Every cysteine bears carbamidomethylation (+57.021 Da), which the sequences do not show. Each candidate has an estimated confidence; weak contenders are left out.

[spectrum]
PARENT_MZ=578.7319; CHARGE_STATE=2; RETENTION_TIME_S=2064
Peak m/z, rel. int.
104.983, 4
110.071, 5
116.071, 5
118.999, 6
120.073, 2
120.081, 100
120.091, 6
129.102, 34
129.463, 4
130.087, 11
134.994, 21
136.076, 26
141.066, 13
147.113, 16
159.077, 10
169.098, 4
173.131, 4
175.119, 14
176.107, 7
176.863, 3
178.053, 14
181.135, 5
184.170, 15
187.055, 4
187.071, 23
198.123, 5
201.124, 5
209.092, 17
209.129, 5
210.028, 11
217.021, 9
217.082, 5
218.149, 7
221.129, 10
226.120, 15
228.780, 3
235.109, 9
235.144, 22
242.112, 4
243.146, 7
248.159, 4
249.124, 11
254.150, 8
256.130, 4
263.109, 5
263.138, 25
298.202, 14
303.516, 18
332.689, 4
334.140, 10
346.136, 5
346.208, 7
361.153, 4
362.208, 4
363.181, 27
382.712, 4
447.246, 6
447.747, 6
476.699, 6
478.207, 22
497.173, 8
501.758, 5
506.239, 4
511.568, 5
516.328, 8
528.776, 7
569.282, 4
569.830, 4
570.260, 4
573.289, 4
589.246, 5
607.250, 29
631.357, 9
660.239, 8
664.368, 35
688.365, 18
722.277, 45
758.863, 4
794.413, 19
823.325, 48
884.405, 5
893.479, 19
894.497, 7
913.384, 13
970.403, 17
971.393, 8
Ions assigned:
175.119 → y1
363.181 → y3
478.207 → y4
607.250 → y5
722.277 → y6
823.325 → y7
187.071 → b2
334.140 → b3
476.699 → y8-H2O 2+
159.077 → a2
120.081 → immonium F
Peptide candidates:
#1 ADFTDEDGMR (99%)
Mass error: -0.9 ppm
Cleavages seen: 7 of 9
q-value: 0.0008
From protein: ATP-binding cassette domain-containing protein (KB449_04080, A0ABT6TBA8)
Protein positions: 106-115

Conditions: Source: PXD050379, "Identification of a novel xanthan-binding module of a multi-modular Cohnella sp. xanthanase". Origin (species): Cohnella sp. Sample details: strain: 56 VKM B-36720; genome: JAZDQE000000000; material: culture supernatant (secretome); extract: in-gel tryptic digest. The proteins were cleaved with trypsin. Peptides were fragmented with HCD and the spectra were recorded on Q Exactive HF.